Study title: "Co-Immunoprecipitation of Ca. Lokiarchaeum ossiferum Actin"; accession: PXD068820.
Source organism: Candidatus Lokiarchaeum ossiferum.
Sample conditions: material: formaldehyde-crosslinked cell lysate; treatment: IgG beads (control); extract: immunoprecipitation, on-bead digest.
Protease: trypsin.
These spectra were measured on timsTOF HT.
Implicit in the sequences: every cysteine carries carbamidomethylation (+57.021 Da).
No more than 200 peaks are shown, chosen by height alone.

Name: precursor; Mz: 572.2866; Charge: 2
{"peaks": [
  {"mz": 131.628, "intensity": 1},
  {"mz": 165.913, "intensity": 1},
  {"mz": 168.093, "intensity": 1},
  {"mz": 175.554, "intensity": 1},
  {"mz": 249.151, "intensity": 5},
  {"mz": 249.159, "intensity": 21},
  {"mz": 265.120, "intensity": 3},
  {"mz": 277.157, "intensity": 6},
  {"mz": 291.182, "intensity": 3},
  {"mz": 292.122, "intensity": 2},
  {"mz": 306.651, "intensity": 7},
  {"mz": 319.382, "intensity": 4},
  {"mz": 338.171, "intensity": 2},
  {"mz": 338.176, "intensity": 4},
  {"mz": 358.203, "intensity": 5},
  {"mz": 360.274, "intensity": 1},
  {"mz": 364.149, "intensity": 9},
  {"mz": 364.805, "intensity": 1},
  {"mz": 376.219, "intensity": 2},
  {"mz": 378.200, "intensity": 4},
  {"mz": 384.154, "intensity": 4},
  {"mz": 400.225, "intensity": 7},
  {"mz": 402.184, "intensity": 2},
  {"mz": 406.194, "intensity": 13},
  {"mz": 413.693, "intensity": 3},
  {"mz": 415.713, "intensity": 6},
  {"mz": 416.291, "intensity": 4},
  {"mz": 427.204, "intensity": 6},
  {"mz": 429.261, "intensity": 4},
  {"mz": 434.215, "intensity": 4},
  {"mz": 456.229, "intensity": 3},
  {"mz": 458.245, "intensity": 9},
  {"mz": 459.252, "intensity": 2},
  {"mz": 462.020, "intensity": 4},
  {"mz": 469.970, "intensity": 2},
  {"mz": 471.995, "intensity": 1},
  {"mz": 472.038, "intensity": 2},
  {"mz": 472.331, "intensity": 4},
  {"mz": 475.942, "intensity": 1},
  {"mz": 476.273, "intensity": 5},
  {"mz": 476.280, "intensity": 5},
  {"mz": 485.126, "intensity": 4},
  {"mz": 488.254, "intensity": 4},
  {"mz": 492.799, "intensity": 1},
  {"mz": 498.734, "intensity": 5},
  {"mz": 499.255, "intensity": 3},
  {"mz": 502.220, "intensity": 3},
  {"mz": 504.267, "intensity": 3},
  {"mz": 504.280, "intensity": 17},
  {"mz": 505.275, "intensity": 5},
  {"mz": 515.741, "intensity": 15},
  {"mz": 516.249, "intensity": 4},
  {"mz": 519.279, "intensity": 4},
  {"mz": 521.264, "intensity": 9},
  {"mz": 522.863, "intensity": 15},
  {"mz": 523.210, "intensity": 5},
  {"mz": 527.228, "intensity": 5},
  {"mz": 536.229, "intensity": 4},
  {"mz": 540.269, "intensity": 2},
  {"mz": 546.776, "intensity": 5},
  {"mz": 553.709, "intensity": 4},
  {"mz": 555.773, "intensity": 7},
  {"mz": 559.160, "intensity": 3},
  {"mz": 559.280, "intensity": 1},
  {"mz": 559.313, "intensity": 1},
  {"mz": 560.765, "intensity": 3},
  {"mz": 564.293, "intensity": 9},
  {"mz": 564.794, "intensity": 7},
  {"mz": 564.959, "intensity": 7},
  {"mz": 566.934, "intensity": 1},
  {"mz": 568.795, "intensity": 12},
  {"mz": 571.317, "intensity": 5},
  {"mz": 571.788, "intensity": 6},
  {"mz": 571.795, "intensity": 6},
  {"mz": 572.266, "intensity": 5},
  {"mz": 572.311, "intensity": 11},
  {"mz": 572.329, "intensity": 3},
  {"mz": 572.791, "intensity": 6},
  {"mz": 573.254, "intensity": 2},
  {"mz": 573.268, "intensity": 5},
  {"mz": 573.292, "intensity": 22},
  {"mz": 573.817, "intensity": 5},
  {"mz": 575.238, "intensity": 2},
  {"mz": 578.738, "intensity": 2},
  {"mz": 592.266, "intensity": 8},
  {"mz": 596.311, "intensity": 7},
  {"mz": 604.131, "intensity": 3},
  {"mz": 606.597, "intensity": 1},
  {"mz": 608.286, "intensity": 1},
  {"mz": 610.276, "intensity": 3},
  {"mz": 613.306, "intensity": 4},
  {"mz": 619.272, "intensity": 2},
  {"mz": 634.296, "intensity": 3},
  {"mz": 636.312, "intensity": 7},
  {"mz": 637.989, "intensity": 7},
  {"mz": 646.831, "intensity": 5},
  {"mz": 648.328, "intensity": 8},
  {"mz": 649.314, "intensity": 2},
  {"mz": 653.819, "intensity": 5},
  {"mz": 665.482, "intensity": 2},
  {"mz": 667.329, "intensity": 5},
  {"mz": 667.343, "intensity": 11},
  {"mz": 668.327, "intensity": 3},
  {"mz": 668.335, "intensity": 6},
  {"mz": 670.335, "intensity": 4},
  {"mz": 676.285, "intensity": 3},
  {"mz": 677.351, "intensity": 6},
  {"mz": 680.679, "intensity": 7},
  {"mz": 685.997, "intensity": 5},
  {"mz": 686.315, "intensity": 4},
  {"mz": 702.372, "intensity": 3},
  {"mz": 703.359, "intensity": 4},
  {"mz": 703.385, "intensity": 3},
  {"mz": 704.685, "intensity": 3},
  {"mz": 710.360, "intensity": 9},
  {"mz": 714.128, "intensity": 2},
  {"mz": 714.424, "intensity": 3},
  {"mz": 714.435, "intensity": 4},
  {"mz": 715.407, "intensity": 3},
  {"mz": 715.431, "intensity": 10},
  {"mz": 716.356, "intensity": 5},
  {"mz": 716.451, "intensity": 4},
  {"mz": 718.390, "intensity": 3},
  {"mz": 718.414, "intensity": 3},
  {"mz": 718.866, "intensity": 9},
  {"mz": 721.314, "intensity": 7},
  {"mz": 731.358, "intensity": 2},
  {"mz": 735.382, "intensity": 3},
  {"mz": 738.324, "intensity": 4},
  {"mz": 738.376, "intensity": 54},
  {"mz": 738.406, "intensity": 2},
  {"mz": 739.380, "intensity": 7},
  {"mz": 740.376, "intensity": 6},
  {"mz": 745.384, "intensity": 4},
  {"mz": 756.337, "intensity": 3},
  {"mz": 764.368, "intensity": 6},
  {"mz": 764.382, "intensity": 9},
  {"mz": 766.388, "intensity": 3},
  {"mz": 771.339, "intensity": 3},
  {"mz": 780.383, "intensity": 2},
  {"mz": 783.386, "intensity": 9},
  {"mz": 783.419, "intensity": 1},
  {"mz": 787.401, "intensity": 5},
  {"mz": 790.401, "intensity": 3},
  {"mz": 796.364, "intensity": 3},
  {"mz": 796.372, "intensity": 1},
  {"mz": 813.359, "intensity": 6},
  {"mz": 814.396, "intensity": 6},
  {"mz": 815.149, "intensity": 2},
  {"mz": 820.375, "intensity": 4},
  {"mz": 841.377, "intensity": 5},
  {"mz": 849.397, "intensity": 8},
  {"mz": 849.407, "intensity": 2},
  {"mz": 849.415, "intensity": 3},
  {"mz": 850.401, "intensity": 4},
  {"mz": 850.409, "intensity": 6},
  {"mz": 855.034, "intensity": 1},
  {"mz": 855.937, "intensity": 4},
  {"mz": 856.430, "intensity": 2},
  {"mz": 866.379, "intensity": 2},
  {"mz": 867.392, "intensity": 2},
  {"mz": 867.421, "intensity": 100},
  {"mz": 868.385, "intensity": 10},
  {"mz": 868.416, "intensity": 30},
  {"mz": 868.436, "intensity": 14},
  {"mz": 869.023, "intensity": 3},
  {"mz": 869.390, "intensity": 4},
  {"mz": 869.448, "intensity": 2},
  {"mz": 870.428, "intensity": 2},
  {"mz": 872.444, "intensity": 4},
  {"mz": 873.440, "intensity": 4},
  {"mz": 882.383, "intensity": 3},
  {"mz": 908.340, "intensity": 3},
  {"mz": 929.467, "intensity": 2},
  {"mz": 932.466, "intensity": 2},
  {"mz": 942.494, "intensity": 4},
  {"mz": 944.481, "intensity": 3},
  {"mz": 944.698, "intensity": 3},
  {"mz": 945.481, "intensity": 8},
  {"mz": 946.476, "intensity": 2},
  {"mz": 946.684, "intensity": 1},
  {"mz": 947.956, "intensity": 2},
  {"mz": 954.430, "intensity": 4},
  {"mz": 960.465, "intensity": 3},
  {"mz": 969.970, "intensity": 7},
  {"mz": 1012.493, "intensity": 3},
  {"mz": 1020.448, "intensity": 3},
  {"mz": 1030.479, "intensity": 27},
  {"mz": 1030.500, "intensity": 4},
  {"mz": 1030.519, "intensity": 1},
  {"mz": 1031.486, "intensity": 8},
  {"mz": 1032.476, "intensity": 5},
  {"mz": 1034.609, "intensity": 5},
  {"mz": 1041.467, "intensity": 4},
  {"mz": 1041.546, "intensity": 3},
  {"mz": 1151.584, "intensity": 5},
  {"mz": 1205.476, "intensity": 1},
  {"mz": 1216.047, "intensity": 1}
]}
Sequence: LYEAYQQTK, probability 98%
Formula: C52H78N12O17
Error: -1.9 ppm
Bonds covered: 6 of 8
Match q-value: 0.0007
Taxon: Candidatus Lokiarchaeum
Measured neutral mass: 1142.559 Da
Stretches of unproven order: Q7-K9
Identified fragments: y3 at 376.22, y4 at 504.28, y5 at 667.34, y6 at 738.38, y7 at 867.42, y7++ at 434.22, y8 at 1030.48, y8++ at 515.74, b2 at 277.16, b3 at 406.19, y3-H2O at 358.20, y7-H2O at 849.40, y8-H2O at 1012.49, a2 at 249.16, a3 at 378.20, int YEA at 364.15, y6 M+1 at 739.38, y6 M+2 at 740.38, y7-H2O M+1 at 850.40, y8 M+1 at 1031.49